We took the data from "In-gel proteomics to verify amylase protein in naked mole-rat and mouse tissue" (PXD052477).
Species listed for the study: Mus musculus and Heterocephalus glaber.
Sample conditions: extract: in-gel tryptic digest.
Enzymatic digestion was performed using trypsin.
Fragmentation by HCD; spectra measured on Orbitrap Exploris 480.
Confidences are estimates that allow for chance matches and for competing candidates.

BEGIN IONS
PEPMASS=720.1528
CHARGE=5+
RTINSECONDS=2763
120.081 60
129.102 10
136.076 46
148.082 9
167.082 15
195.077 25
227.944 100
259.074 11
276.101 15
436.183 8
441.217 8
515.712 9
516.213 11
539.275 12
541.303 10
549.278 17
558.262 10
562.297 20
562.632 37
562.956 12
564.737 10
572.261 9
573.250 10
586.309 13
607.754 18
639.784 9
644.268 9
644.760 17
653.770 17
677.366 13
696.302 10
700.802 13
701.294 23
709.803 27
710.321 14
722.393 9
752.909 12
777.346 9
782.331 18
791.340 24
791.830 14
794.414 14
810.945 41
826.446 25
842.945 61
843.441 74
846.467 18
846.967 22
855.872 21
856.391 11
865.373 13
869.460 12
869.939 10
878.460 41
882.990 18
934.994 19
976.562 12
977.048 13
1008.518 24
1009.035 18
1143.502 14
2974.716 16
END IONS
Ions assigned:
y3 +FM[Oxidation]K 441.22
y8 1008.52
y12²⁺ 722.39
y14²⁺ +SG 794.41
y15²⁺ +P 842.95
y15³⁺ 562.30
y16²⁺ +A 878.46
y17²⁺ +I 934.99
b2 +QM[Oxidation] 276.10
b9²⁺ 573.25
b11²⁺ +C[Carbamidomethyl]L 709.80
b12²⁺ +Y 791.34
y1-H2O 129.10
y15-CH4SO²⁺ 810.95
y16-H2O²⁺ 869.46
y16-NH3²⁺ 869.94
b2-NH3 259.07
b9-NH3²⁺ 564.74
b11-H2O²⁺ 700.80
b11-NH3²⁺ 701.29
b12-H2O²⁺ 782.33
b13-H2O²⁺ 855.87
int(PSGHGL) 549.28
immonium F 120.08
immonium Y 136.08
y15³⁺+i 562.63
y15²⁺+i 843.44
Top hit: QM[Oxidation]PDNRVQC[Carbamidomethyl]C[Carbamidomethyl]LYFIAPSGHGLKPLDIEFM[Oxidation]K [probable]
Precursor mass error: +5.3 ppm
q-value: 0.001